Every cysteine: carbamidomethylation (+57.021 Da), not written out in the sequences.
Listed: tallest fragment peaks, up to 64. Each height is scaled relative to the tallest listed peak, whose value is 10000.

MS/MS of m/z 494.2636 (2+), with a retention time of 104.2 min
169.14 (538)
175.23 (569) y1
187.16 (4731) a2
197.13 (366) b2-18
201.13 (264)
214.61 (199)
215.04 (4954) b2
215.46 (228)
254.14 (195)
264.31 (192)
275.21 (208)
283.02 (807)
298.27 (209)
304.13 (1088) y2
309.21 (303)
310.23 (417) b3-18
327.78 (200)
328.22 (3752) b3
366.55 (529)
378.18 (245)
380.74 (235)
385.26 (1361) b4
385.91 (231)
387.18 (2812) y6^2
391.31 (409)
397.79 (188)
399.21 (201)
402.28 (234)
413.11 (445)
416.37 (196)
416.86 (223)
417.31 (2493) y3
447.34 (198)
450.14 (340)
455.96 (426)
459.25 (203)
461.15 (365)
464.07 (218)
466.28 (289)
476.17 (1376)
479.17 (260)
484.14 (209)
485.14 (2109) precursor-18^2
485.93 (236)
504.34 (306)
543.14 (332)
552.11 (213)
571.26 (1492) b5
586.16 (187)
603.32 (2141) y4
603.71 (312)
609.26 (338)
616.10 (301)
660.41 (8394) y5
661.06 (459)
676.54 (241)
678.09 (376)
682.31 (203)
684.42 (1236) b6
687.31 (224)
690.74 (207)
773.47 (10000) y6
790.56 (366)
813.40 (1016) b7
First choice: DVLGWLER (99%)
Modified residues: none
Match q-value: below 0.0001
Observed mass: 986.513 Da
Residues the ladder does not order: D1-V2

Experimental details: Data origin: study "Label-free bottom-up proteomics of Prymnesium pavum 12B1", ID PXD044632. Species: Prymnesium parvum. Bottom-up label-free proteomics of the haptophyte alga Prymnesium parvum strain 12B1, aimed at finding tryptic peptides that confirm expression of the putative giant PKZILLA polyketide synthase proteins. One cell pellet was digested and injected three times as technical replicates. Recorded for this sample: strain: 12B1; material: lyophilized cell pellet; extract: tryptic peptides (urea/SDS lysate). Proteolysis was carried out with trypsin. Note that the data were acquired on Orbitrap Fusion with CID fragmentation. Expect fragment mass errors of up to 0.5 m/z.